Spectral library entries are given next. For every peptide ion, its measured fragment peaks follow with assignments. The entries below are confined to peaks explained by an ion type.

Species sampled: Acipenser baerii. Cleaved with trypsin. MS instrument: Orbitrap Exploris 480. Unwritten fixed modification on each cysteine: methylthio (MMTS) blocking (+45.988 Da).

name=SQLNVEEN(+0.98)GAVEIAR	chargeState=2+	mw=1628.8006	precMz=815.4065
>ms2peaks
175.116 (43%) y1 | 216.096 (72%) b2 | 329.183 (12%) b3 | 715.414 (38%) y7 | 830.439 (23%) y8 | 959.482 (43%) y9 | 1070.527 (13%) y10-H2O | 1088.523 (100%) y10 | 1187.594 (38%) y11 | 1301.633 (52%) y12
1414.728 (27%) y13
P(correct): 99%

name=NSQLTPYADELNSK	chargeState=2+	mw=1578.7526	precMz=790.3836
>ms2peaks
136.076 (6%) Y immonium | 147.113 (4%) y1 | 185.055 (2%) b2-NH3 | 202.082 (7%) b2 | 216.097 (7%) internal SQ | 234.145 (4%) y2 | 242.150 (5%) internal QL | 312.127 (13%) b3-H2O | 330.140 (30%) b3 | 343.200 (3%) internal QLT
348.186 (6%) y3 | 426.202 (3%) b4-NH3 | 443.223 (9%) b4 | 447.184 (5%) internal PYAD | 461.272 (9%) y4 | 518.750 (5%) y9^2 | 544.270 (4%) b5 | 576.230 (8%) internal PYADE | 590.315 (11%) y5 | 689.314 (7%) internal PYADEL
705.340 (9%) y6 | 776.382 (13%) y7 | 939.441 (8%) y8 | 1036.494 (100%) y9 | 1119.532 (7%) y10-H2O | 1137.539 (34%) y10 | 1232.610 (4%) y11-H2O | 1250.625 (14%) y11
P(correct): 99%

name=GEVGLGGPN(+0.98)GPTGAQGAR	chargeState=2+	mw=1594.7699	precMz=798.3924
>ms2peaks
155.082 (2%) internal GP | 171.112 (2%) internal GL | 175.119 (7%) y1 | 213.088 (2%) internal PN(+0.98) | 228.136 (2%) internal GLG | 246.157 (2%) y2 | 268.130 (2%) b3-H2O | 286.139 (7%) b3 | 303.177 (6%) y3 | 315.168 (2%) a4
343.161 (14%) b4 | 428.250 (12%) a5 | 431.237 (4%) y4 | 438.235 (2%) b5-H2O | 456.243 (5%) b5 | 495.258 (3%) b6-H2O | 502.273 (3%) y5 | 552.277 (5%) b7-H2O | 559.295 (8%) y6 | 570.773 (5%) y13^2
571.277 (8%) y13^2+i | 757.395 (31%) y8 | 814.416 (67%) y9 | 929.442 (24%) y10 | 1008.489 (9%) y11-H2O | 1026.496 (100%) y11 | 1065.507 (3%) y12-H2O | 1083.517 (54%) y12 | 1122.529 (4%) y13-H2O | 1123.535 (6%) y13-H2O+i
1140.537 (82%) y13 | 1253.623 (6%) y14 | 1292.638 (3%) y15-H2O | 1310.642 (14%) y15 | 1391.704 (9%) y16-H2O | 1409.720 (11%) y16
P(correct): 99%

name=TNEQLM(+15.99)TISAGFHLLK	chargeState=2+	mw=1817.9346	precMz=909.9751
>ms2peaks
110.071 (33%) H immonium | 120.081 (16%) F immonium | 199.071 (9%) b2-NH3 | 201.124 (5%) internal IS | 216.098 (55%) b2 | 242.152 (5%) internal QL | 251.151 (9%) internal HL | 258.109 (17%) internal EQ | 260.194 (13%) y2 | 328.113 (13%) b3-NH3
345.138 (41%) b3 | 456.174 (17%) b4-NH3 | 473.199 (32%) b4 | 510.333 (29%) y4 | 586.285 (20%) b5 | 714.438 (29%) y6 | 785.470 (25%) y7 | 816.352 (10%) b7-H2O | 872.498 (100%) y8 | 985.586 (41%) y9
1068.604 (11%) y10-H2O | 1086.626 (80%) y10 | 1169.670 (60%) y11-CH4SO | 1215.647 (11%) y11-H2O | 1233.667 (53%) y11 | 1282.754 (46%) y12-CH4SO | 1346.750 (35%) y12
P(correct): 99%

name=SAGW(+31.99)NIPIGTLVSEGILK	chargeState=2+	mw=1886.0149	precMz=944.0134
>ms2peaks
147.113 (3%) y1 | 216.098 (6%) b3 | 228.134 (4%) internal NI | 276.098 (10%) internal GW(+31.99) | 333.119 (4%) internal W(+31.99)N | 347.134 (2%) internal AGW(+31.99) | 390.143 (4%) internal GW(+31.99)N | 416.155 (4%) b4-H2O | 430.302 (3%) y4 | 434.167 (6%) b4
482.299 (2%) internal PIGTL | 548.209 (5%) b5 | 633.299 (2%) a6 | 643.280 (6%) b6-H2O | 646.378 (11%) y6 | 661.294 (7%) b6 | 745.450 (4%) y7 | 858.536 (3%) y8 | 1016.601 (12%) y10 | 1129.681 (3%) y11
1208.731 (5%) y12-H2O | 1226.735 (100%) y12 | 1339.821 (5%) y13 | 1453.866 (8%) y14
P(correct): 90%